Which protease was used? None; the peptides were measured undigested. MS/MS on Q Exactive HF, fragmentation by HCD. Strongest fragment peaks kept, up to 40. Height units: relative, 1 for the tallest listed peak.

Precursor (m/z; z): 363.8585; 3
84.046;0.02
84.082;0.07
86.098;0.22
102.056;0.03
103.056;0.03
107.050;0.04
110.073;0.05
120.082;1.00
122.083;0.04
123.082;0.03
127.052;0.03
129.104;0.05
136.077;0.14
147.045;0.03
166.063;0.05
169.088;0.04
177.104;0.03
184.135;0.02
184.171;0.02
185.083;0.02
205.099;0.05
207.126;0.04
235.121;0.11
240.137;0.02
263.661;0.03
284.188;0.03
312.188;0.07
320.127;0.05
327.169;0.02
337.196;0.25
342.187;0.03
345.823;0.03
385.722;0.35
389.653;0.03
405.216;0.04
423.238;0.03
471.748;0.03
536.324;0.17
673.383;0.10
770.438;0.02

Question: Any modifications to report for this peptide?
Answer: None.

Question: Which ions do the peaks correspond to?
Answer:
423.238 y_3
536.324 y_4
673.383 y_5
337.196 y_5 2+
770.438 y_6
385.722 y_6 2+
471.748 y_8 2+
205.099 b_2
320.127 b_3
177.104 a_2
207.126 PH-CO internal
235.121 PH internal
86.098 Imm-L/I
110.073 Imm-H
120.082 Imm-F

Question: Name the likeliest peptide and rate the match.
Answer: {"FGDPHLRTF": "confident, 99%"}